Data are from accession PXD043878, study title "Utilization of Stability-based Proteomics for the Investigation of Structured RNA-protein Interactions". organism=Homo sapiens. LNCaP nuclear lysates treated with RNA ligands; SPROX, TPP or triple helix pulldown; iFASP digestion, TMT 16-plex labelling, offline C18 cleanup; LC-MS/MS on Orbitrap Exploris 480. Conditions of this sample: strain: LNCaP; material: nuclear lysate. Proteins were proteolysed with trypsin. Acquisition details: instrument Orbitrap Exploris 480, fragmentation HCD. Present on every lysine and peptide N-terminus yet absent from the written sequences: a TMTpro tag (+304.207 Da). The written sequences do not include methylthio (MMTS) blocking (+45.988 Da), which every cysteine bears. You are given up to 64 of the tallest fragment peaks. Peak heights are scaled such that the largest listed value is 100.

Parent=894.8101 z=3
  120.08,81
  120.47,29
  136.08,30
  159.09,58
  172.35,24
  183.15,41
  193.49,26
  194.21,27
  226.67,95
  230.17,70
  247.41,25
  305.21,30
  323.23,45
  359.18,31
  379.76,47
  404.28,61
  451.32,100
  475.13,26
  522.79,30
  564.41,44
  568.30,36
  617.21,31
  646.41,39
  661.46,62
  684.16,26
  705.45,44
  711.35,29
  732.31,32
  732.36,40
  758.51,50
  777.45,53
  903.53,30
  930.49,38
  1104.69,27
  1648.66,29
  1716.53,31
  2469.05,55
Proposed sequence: VIEMVDGEPPYFNEPPLK (strong)
Modified residues: only the fixed ones
Chemical formula: C112[13C]14H194N22[15N]4O35S
Monoisotopic mass: 2681.4272 Da
Precursor mass error: -7.0 ppm
Intensity explained: 38%
Cleavages seen: 7 of 17
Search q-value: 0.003
From protein: Serine/threonine-protein kinase PAK 4 (PAK4, O96013)
Protein's organism: Homo sapiens
Measured neutral mass: 2681.408 Da
Peak annotations: 120.08 = imm F | 136.08 = imm Y | 305.21 = intact tag | 379.76 = y4^2 | 404.28 = b1 | 451.32 = y1 | 564.41 = y2 | 646.41 = b3 | 661.46 = y3 | 758.51 = y4 | 777.45 = b4